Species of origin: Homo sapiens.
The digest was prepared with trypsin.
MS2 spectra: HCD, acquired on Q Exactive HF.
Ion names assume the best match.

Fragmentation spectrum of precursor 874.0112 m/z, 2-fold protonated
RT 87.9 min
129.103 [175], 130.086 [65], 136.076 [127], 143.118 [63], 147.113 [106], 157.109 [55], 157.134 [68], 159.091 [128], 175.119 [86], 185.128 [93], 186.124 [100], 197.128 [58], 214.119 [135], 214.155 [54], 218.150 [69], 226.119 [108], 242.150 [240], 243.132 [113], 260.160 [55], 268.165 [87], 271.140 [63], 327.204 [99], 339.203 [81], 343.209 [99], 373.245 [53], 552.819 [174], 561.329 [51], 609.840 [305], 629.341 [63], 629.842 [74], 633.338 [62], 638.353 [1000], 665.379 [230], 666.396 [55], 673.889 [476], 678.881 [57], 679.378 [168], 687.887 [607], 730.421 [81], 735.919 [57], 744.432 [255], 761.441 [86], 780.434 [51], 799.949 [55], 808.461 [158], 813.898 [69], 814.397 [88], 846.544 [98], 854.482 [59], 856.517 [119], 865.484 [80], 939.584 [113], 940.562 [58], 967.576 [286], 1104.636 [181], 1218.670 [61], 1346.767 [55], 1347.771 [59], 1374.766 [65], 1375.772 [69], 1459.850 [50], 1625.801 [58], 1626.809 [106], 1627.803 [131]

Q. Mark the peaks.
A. 159.091 = immonium W, 242.150 = y2-18, 243.132 = y2-17, 260.160 = y2, 271.140 = internal NGV, 373.245 = y3, 552.819 = b9(2+), 609.840 = b10(2+), 629.341 = b11-18(2+), 629.842 = b11-17(2+), 638.353 = b11(2+), 666.396 = b5, 678.881 = b12-18(2+), 679.378 = b12-17(2+), 687.887 = b12(2+), 735.919 = b13-17(2+), 744.432 = b13(2+), 780.434 = y7, 799.949 = b14-17(2+), 808.461 = b14(2+), 854.482 = b7, 865.484 = parent-17(2+), 939.584 = a8, 967.576 = b8, 1104.636 = b9, 1218.670 = b10, 1346.767 = a12, 1347.771 = a12 M+1, 1374.766 = b12, 1375.772 = b12 M+1

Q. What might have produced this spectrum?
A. RPWILTSLHNGVIQL (firm, 99%)